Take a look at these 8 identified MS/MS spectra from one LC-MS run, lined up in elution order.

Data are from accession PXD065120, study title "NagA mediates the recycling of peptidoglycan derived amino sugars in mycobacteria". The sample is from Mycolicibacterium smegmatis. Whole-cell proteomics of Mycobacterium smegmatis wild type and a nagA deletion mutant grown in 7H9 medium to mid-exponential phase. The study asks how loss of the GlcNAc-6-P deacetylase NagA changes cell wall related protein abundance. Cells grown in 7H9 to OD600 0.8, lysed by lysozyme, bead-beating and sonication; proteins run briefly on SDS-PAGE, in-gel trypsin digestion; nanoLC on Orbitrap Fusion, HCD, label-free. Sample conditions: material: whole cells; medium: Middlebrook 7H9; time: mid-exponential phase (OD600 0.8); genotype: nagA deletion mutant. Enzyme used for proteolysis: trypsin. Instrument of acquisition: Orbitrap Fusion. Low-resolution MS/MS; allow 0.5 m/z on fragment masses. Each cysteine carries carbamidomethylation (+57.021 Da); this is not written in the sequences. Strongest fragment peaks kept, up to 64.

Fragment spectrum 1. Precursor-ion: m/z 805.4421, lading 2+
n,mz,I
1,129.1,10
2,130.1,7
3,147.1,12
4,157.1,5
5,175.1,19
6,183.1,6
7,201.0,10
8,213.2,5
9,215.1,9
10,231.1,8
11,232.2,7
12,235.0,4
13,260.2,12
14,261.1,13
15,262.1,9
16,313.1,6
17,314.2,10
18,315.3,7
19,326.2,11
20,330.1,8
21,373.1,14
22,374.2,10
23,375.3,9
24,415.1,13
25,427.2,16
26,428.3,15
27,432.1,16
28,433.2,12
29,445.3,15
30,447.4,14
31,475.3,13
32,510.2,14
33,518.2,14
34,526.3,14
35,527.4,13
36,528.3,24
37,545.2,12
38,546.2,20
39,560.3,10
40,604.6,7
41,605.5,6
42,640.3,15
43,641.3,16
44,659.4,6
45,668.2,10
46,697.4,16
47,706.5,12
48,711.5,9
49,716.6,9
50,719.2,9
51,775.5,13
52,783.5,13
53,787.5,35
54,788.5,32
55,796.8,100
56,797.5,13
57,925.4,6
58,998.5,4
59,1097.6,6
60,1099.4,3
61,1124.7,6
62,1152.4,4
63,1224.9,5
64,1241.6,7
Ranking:
* RSEIAQLTVVGSHGR (prob. 99%)
Mods: none | Formula: C67H116N24O22 | Share of listed intensity explained: 25% | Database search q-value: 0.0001 | Precursor neutral mass: 1608.870 Da | Residues the ladder does not order: R1-E3, A5-Q6, L7-T8, G11-S12, H13-G14
Peak labels: 796.8 [p-H2O^2]; 175.1 [y1]; 373.1 [b3]; 129.1 [a1]; 668.2 [b6-NH3]; 711.5 [y7]; 215.1 [y2-NH3]; 1241.6 [b12]; 925.4 [y9]; 1097.6 [b10]; 1124.7 [y11]; 157.1 [y1-H2O]; 998.5 [b9]

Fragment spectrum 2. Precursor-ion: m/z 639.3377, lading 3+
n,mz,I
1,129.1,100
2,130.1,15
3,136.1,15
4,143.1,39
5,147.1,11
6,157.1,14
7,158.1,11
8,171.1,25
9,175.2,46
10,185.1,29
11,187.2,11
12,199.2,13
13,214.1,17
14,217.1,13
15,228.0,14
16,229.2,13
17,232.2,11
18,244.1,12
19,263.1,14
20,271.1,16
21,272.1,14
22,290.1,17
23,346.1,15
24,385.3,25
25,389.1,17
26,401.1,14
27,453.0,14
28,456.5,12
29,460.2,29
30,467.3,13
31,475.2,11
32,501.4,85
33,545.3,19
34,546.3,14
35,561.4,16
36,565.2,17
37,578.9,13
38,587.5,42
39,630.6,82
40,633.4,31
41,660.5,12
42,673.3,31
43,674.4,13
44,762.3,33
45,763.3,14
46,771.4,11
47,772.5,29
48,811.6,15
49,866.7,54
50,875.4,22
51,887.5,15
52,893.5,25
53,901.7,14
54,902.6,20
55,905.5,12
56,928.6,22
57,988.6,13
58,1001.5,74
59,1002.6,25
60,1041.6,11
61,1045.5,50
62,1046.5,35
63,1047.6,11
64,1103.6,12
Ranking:
* LAANRPGTFLLESAENGR (prob. 99%)
Mods: none | Formula: C82H134N26O27 | Share of listed intensity explained: 21% | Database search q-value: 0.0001 | Organism: Mycolicibacterium smegmatis | Precursor neutral mass: 1914.991 Da | Residues the ladder does not order: L1-A2, A3-F9, E12-S13
Peak labels: 866.7 [y16^2]; 175.2 [y1]; 762.3 [y7]; 185.1 [b2]; 875.4 [y8]; 928.6 [b9]; 214.1 [y2-H2O]; 346.1 [y3]; 763.3 [y7 13C]; 157.1 [a2 or y1-H2O]; 546.3 [y5]; 988.6 [y9]; 475.2 [y4]; 232.2 [y2]; 1041.6 [b10]

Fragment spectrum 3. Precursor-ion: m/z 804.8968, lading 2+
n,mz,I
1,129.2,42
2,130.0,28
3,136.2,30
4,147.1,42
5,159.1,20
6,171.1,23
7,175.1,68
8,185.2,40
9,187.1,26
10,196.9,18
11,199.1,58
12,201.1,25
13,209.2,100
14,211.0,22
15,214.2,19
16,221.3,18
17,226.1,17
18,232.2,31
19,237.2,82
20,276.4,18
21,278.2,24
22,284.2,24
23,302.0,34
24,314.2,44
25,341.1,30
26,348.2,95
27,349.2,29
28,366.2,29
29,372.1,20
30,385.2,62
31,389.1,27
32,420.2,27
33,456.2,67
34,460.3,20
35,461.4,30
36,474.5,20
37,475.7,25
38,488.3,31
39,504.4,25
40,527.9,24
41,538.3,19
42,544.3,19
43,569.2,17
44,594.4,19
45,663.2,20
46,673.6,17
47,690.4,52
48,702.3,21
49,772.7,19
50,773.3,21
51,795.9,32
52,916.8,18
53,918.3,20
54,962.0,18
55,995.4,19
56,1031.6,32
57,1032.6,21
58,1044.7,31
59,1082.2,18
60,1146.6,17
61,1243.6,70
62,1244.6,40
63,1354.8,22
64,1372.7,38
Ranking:
* HVEPDLLDSDVVDR (prob. 99%)
Mods: none | Formula: C68H109N19O26 | Share of listed intensity explained: 37% | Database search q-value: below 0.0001 | Organism: Mycolicibacterium smegmatis | Precursor neutral mass: 1607.779 Da | Residues the ladder does not order: H1-V2, L6-D8, S9-D10, V12-D13
Peak labels: 209.2 [a2]; 348.2 [b3-H2O]; 237.2 [b2]; 1243.6 [y11]; 175.1 [y1]; 690.4 [y6]; 1244.6 [y11 13C]; 1372.7 [y12]; 1031.6 [y9]; 795.9 [p-H2O^2]; 488.3 [y4]; 366.2 [b3]; 389.1 [y3]; 1032.6 [y9 13C]; 372.1 [y3-NH3]; 1146.6 [y10]

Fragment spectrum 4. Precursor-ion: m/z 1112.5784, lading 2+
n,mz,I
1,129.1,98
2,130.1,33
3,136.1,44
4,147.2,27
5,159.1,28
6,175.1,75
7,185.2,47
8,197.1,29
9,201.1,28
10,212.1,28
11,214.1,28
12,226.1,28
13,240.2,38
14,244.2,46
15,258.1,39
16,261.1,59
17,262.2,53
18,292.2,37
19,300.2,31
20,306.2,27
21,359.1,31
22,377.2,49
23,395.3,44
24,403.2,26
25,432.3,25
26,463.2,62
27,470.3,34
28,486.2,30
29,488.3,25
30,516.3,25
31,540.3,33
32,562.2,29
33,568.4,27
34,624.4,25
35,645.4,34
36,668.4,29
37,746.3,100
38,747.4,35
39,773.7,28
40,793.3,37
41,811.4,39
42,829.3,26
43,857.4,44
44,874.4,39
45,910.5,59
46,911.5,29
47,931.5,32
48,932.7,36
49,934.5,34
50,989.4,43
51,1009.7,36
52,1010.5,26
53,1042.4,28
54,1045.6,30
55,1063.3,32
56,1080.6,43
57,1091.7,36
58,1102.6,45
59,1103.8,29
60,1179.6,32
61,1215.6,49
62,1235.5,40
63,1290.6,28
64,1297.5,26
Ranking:
* VTGFYKDVVLLDQPSVSDNK (prob. 99%)
Mods: none | Formula: C100H158N24O33 | Share of listed intensity explained: 46% | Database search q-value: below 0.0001 | Organism: Mycolicibacterium smegmatis | Precursor neutral mass: 2223.142 Da | Residues the ladder does not order: F4-Y5, K6-D7, P14-S15, S17-D18
Peak labels: 746.3 [y7]; 129.1 [y1-H2O]; 463.2 [y4]; 261.1 [y2]; 910.5 [b8]; 377.2 [a4]; 1215.6 [y11]; 1102.6 [y10]; 136.1 [immonium Y]; 989.4 [y9]; 258.1 [b3]; 874.4 [y8]; 811.4 [b7]; 240.2 [b3-H2O]; 793.3 [b7-H2O]; 1009.7 [b9]; 747.4 [y7 13C]; 1063.3 [y19^2]; 1103.8 [p-H2O^2]; 562.2 [y5]; 911.5 [b8 13C]; 668.4 [a6]; 201.1 [b2]; 568.4 [b5]; 147.2 [y1]

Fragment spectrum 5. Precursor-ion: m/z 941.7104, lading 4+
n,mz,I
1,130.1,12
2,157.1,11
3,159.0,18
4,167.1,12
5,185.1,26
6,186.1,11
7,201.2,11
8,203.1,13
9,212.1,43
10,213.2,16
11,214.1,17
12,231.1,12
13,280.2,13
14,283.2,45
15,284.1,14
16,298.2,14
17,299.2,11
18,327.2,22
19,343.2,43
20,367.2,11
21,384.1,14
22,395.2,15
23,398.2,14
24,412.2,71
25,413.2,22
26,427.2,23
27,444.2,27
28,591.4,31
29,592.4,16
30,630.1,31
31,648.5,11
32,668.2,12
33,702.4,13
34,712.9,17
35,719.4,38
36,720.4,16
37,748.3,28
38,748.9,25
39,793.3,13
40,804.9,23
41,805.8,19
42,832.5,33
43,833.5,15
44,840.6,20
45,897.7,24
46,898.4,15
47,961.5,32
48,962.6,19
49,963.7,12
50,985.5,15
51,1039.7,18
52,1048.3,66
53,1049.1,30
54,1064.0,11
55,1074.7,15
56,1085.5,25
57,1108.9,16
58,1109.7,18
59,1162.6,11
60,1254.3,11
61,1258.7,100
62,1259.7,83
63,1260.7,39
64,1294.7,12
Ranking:
* TEDGANITKDHIEAIANWDPNAEPSIEIQFTPAR (prob. 99%)
Mods: none | Formula: C164H251N45O57 | Share of listed intensity explained: 49% | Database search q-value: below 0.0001 | Organism: Mycolicibacterium smegmatis | Precursor neutral mass: 3762.812 Da | Residues the ladder does not order: T1-E2, D3-I12, A14-I15, N17-D19, P20-A22, P24-S25, P32-R34
Peak labels: 1258.7 [y11]; 1259.7 [y11 13C]; 1048.3 [b19^2]; 343.2 [y3]; 719.4 [y6]; 832.5 [y7]; 961.5 [y8]; 591.4 [y5]; 630.1 [y11^2]; 444.2 [y4]; 897.7 [b17^2 or b25^3]; 804.9 [b15^2]; 840.6 [b16^2]; 962.6 [y8 13C]; 159.0 [immonium W]; 712.9 [b13^2]; 592.4 [y5 13C]; 720.4 [y6 13C]; 1074.7 [y9]; 833.5 [y7 13C]; 793.3 [b22^3]; 203.1 [a2]; 702.4 [y6-NH3]; 231.1 [b2]; 648.5 [b12^2]

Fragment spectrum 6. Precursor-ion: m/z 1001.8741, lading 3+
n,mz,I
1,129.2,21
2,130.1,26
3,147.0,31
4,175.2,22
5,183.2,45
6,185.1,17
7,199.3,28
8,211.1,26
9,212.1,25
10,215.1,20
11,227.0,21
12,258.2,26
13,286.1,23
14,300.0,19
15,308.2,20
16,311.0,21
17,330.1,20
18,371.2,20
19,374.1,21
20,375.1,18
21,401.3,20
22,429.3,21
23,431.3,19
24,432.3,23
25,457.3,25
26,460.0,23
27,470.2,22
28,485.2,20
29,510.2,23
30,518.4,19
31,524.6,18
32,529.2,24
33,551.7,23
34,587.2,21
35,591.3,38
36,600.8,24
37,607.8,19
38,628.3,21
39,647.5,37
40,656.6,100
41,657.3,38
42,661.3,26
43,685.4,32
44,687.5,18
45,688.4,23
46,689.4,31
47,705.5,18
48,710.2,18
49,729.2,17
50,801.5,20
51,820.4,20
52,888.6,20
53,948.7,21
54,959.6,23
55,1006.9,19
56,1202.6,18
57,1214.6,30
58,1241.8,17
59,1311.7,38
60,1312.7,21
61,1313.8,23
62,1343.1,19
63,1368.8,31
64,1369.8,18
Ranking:
* WVSTFTPDAPPLPIIGPPGTAEVVEATLK (prob. 90%)
Mods: none | Formula: C141H219N31O41 | Share of listed intensity explained: 27% | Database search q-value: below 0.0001 | Organism: Mycolicibacterium smegmatis | Precursor neutral mass: 3002.600 Da | Residues the ladder does not order: W1-V2, S3-I15, P18-T20, E22-E25, A26-L28
Peak labels: 656.6 [y13^2]; 1311.7 [y13]; 1368.8 [y14]; 147.0 [y1]; 1214.6 [y12]; 258.2 [a2]; 130.1 [y1-NH3]; 959.6 [y9]; 286.1 [b2]; 432.3 [y4]; 129.2 [y1-H2O]; 888.6 [y8]; 801.5 [b7-H2O]; 1369.8 [y14 13C]

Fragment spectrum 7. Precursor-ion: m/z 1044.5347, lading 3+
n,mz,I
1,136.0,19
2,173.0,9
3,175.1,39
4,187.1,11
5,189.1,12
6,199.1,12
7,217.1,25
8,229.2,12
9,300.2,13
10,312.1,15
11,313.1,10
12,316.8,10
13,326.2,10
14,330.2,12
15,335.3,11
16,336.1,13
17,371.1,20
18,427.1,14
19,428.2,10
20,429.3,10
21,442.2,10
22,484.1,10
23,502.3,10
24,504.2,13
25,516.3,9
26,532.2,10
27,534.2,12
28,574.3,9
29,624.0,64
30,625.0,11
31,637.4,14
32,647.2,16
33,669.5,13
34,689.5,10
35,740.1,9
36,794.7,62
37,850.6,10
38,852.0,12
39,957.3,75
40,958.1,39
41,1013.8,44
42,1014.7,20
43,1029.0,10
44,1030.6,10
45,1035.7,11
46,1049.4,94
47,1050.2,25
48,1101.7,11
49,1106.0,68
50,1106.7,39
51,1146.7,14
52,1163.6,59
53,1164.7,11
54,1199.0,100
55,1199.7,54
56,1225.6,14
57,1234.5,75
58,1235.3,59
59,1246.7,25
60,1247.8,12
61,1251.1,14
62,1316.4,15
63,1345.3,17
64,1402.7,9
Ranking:
* DTLDGYAADIALPLDLLDSEPFRNELVR (prob. 99%)
Mods: none | Formula: C139H219N35O47 | Share of listed intensity explained: 62% | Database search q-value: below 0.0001 | Organism: Mycolicibacterium smegmatis | Precursor neutral mass: 3130.582 Da | Residues the ladder does not order: D1-T2, D4-G5, P13-L14, L16-D18, S19-E20, P21-N24, E25-V27
Peak labels: 1199.0 [y21^2]; 1049.4 [y18^2]; 957.3 [y16^2]; 1234.5 [y22^2]; 1106.0 [y19^2]; 624.0 [y10^2]; 794.7 [y13^2]; 1163.6 [y20^2]; 1013.8 [y17^2]; 1106.7 [b11]; 175.1 [y1]; 217.1 [b2]; 1246.7 [y10]; 136.0 [immonium Y]; 647.2 [b6-H2O]; 312.1 [b3-H2O]; 427.1 [b4-H2O]; 189.1 [a2]; 330.2 [b3]; 1247.8 [y10 13C]; 852.0 [y14^2]; 199.1 [b2-H2O]; 484.1 [b5-H2O]; 502.3 [b5]; 1030.6 [y8]; 516.3 [y4]

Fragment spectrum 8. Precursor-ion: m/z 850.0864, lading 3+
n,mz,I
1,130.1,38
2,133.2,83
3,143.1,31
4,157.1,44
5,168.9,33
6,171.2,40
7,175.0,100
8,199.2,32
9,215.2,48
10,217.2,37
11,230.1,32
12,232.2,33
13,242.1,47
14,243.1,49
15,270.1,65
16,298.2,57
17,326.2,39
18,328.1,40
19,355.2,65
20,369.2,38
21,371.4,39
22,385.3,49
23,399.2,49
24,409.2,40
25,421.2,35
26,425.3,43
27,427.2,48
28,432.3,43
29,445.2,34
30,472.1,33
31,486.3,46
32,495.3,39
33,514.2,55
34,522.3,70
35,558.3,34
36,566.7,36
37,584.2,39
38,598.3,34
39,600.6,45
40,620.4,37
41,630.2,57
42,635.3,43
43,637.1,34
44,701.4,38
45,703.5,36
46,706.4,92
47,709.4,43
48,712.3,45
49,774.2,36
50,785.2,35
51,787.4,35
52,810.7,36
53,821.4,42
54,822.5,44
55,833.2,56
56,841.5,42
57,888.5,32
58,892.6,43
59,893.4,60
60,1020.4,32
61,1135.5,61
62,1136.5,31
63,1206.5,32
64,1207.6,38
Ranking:
* STVADDLTLALELADQADALTMDR (prob. 90%)
Mods: none | Formula: C106H178N28O42S | Share of listed intensity explained: 22% | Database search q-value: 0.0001 | Organism: Mycolicibacterium smegmatis | Precursor neutral mass: 2547.237 Da | Residues the ladder does not order: S1-L13, M22-D23
Peak labels: 175.0 [y1]; 706.4 [y6]; 522.3 [y4]; 1135.5 [y10]; 157.1 [y1-H2O]; 635.3 [y5]; 892.6 [y8]; 821.4 [y7]; 421.2 [y3]; 1020.4 [y9]; 1206.5 [y11]; 1136.5 [y10 13C]